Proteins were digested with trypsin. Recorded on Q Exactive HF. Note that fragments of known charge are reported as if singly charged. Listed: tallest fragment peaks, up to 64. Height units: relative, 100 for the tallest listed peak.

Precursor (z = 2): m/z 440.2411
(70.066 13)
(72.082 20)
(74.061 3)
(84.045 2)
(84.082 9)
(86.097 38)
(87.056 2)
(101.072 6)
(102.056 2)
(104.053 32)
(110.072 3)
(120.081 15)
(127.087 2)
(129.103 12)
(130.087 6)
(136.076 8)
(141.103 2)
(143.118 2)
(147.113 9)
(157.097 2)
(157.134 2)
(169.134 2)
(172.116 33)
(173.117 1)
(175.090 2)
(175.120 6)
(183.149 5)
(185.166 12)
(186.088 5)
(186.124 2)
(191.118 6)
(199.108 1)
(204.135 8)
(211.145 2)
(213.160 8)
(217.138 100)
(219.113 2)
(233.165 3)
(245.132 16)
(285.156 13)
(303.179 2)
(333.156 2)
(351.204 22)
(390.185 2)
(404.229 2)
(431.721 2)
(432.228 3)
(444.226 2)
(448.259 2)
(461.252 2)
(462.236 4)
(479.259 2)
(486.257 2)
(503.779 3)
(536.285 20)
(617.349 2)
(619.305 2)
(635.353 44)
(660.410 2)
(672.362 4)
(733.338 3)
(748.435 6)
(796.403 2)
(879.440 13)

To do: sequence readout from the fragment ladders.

The precursor ion at m/z 440.2411 carries charge 2+, so its neutral mass is 878.468 Da.

y series (read from the C-terminus; start 19.018, water plus a proton):
y1 147.113: +128.095 = K
y2 204.135: +57.022 = G
y3 351.204: +147.069 = F
y4 479.259: +128.055 = Q
y5 536.285: +57.026 = G
y6 635.353: +99.068 = V
y7 748.435: +113.082 = L/I
End of the y ladder to MH+: 131.04 = M

Peptide match MIVGQFGK; calc. mass 878.468 Da. Telling L from I takes more than these masses.

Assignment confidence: secure
Explained peaks: y1 = 147.113, y2 = 204.135, y3 = 351.204, y4 = 479.259, y5 = 536.285, y6 = 635.353, y7 = 748.435, b2 = 245.132, y1-H2O = 129.103, y1-NH3 = 130.087, y2-H2O = 186.124, y4-H2O = 461.252, y4-NH3 = 462.236, a2 = 217.138, internal VG = 157.097, internal IV-CO = 185.166, internal GQ = 186.088, internal IV = 213.160, internal VGQ = 285.156, internal GQF = 333.156, internal VGQF = 432.228, imm(V) = 72.082, imm(Q-NH3) = 84.045, imm(K-NH3) = 84.082, imm(L/I) = 86.097, imm(Q) = 101.072, imm(M) = 104.053, imm(F) = 120.081